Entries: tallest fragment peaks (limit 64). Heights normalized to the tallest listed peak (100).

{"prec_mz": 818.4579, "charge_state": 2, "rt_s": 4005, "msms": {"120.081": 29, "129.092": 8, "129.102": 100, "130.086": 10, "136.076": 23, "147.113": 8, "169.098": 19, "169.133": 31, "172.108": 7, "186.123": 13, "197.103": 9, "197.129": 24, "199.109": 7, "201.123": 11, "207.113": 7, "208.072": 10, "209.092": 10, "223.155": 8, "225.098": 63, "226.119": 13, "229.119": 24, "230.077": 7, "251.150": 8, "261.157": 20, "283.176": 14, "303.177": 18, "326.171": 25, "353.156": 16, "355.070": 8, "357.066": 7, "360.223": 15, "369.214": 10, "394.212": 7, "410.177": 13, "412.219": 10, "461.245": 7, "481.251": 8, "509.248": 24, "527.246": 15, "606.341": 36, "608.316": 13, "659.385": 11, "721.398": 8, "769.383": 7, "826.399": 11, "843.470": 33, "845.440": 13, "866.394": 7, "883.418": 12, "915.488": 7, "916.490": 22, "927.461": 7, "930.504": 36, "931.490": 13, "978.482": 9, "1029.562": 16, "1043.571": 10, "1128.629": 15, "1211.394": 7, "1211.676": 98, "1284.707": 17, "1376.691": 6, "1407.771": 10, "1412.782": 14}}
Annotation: y5 (461.245); y9 (843.470); y10 (930.504); y13 (1211.676); y13^2 (606.341); b2 (229.119); b3 (326.171); a2 (201.123); int PAIS (369.214)
Candidate: VEPVPAISPATLGAASR (fairly high)
Elemental formula: C72H122N20O23
Precursor error: +1.3 ppm
Cleavages seen: 6 of 16
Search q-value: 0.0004
From protein: Forkhead box protein K2 (Foxk2, Q3UCQ1)
Residues: 519-535
Observed mass: 1634.901 Da
Order taken from the database: V1-E2, P5-I7, P9-L12, G13-R17
Apparently also in the isolation window: SHQGVVIAADWLVGGK, 2+, precursor 818.94. Ions: y1 (147.113); b2 (225.098); y3 (261.157); b3 (353.156); y4 (360.223); b4 (410.177); b5 (509.248); b6 (608.316); y6 (659.385); b7 (721.398); y9 (916.490); y14 (1412.782)

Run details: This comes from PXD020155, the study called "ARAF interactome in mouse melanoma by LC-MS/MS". The sample material stems from Mus musculus. Enzyme used for proteolysis: trypsin. Mass spectrometer Q Exactive HF-X, fragmentation HCD.